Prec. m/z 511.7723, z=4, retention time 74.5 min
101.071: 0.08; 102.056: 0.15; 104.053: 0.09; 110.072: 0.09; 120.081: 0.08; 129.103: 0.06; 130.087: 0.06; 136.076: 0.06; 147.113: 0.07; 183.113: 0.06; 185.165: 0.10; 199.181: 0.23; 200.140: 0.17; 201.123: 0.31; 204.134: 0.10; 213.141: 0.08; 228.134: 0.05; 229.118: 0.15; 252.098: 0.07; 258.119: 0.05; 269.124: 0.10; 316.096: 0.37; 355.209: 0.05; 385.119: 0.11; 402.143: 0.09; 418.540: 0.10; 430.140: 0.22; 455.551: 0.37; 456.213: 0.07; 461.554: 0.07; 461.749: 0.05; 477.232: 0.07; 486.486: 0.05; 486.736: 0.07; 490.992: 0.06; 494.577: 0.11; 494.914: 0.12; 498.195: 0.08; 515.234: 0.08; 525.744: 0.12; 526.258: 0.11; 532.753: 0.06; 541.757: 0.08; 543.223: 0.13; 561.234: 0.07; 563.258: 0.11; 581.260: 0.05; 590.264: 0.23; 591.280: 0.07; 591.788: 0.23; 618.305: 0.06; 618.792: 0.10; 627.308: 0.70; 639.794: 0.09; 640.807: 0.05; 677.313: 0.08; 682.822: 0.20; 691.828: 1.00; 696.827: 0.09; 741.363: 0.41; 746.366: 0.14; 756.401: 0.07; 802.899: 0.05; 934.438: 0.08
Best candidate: LIDIARQTAQGMDYLHAK (60%); else something unlisted (40%)
Peak assignments:
m/z 101.071: Imm-Q
m/z 104.053: Imm-M
m/z 110.072: Imm-H
m/z 129.103: y1-H2O
m/z 130.087: y1-NH3
m/z 136.076: Imm-Y
m/z 147.113: y1
m/z 199.181: a2
m/z 200.140: y2-H2O
m/z 201.123: y2-NH3
m/z 355.209: y3
m/z 934.438: y8

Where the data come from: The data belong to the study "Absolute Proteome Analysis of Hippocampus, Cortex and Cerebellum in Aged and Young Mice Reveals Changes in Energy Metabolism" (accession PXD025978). Organism(s): Mus musculus. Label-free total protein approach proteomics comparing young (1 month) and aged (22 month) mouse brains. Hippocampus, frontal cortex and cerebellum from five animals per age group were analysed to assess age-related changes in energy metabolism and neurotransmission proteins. Experimental condition: strain: C57BL/10J; extract: SDS lysate, MED FASP LysC and trypsin digest. Peptides were produced with trypsin as the protease. The measurements used Q Exactive HF as the mass spectrometer and HCD for fragmentation.